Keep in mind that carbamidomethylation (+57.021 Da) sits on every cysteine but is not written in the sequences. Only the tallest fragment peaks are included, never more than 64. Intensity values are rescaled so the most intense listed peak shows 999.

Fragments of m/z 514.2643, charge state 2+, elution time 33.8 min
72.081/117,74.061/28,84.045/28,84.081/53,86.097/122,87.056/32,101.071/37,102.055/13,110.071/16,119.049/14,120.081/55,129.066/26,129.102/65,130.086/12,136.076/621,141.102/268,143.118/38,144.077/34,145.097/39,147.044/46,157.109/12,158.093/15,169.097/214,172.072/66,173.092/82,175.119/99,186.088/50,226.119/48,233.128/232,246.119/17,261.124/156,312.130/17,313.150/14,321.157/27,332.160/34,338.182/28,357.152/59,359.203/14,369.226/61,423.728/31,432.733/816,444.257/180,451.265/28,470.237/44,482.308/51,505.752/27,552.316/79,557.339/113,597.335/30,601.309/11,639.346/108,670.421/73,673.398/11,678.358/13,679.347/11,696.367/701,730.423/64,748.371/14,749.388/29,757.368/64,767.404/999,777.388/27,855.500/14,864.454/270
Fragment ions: {"74.061": "immonium T", "86.097": "immonium L/I", "101.071": "int AG-CO", "129.066": "int AG", "136.076": "immonium Y", "141.102": "int PA-CO", "157.109": "y1-H2O", "158.093": "y1-NH3", "169.097": "int PA", "175.119": "y1", "226.119": "int PAG", "233.128": "a2", "261.124": "b2", "313.150": "int PAGS", "321.157": "y2-NH3", "332.160": "b3", "338.182": "y2", "423.728": "y8-H2O(2+)", "432.733": "y8(2+)", "451.265": "y3", "505.752": "prec-NH3(2+)", "552.316": "y4", "639.346": "y5", "678.358": "y6-H2O", "679.347": "y6-NH3", "696.367": "y6", "749.388": "y7-H2O", "767.404": "y7", "864.454": "y8"}
Likeliest peptide: YPAGSTIYR (99%)
Mods: none
Elemental formula: C47H70N12O14
Mass error: +0.6 ppm
Explained intensity: 76%
Bond coverage: 8 of 8
From protein: Mucin-5AC (MUC5AC, P98088)
Protein positions: 4791-4799
Residues whose order the peaks leave open: none

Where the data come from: The sample material stems from Homo sapiens. The technique used to fragment the peptides was HCD.